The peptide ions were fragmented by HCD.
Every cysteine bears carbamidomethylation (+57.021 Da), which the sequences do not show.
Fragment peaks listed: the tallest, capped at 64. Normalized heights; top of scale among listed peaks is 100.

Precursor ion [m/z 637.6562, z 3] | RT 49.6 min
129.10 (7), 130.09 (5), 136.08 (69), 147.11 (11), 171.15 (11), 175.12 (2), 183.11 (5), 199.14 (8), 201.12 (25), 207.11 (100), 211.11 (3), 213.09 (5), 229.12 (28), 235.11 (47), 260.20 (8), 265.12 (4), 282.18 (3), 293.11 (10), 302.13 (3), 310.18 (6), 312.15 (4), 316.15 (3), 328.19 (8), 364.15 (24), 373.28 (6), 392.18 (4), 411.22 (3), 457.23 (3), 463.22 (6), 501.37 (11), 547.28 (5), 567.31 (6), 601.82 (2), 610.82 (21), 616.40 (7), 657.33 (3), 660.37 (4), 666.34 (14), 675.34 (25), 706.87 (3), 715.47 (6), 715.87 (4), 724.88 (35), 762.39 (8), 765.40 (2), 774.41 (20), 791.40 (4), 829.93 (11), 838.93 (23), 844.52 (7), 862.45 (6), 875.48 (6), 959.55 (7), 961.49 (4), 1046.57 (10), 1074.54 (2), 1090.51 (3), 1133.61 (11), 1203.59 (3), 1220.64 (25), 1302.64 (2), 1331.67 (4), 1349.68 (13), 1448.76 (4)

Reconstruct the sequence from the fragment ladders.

At charge 3+, a precursor m/z of 637.6562 gives a neutral mass of 1909.947 Da.

Stepping through the y ions from the C-terminus, beginning from water plus a proton (19.018):
y1 147.11: +128.09 = K
y2 260.20: +113.09 = L/I
y3 373.28: +113.08 = L/I
y4 501.37: +128.09 = K
y5 616.40: +115.03 = D
y6 715.47: +99.07 = V
y7 844.52: +129.05 = E
y8 959.55: +115.03 = D
y9 1046.57: +87.02 = S
y10 1133.61: +87.04 = S
y11 1220.64: +87.03 = S
y12 1349.68: +129.04 = E
y13 1448.76: +99.08 = V
What is left from the last y ion to MH+: 462.19 = an unread stretch

The b series goes from the N-terminus, and its starting value is a proton (1.007):
b2 235.11: +234.10 = tentatively A + Y, or F + S, or H + P, order unknown
b3 364.15: +129.04 = E
b4 463.22: +99.07 = V

The steps fix <gap 234.10>EVVESSSDEVDKLLK, where a mass stands for residues that they leave open. Leu and Ile weigh the same, so both are written L.

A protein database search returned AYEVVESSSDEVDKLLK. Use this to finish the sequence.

234.10 Da is AY, whose residues add up to 234.100.
Whole peptide: calculated 1909.952 Da, measured 1909.947.

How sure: 99%
Annotation:
129.10: y_1-18
130.09: y_1-17
136.08: imm. Y
147.11: y_1
171.15: int VV-28
199.14: int VV
201.12: int EV-28
207.11: a_2
211.11: int EV-18
229.12: int EV
235.11: b_2
260.20: y_2
265.12: int YE-28
293.11: int YE
310.18: int EVV-18
316.15: int VES
328.19: int EVV
364.15: b_3
373.28: y_3
392.18: int YEV
457.23: int EVVE
463.22: b_4
501.37: y_4
567.31: y_10(2+)
601.82: y_11-18(2+)
610.82: y_11(2+)
616.40: y_5
666.34: y_12-18(2+)
675.34: y_12(2+)
715.47: y_6
715.87: y_13-18(2+)
724.88: y_13(2+)
765.40: y_14-18(2+)
774.41: y_14(2+)
829.93: y_15-18(2+)
838.93: y_15(2+)
844.52: y_7
959.55: y_8
1046.57: y_9
1133.61: y_10
1220.64: y_11
1331.67: y_12-18
1349.68: y_12
1448.76: y_13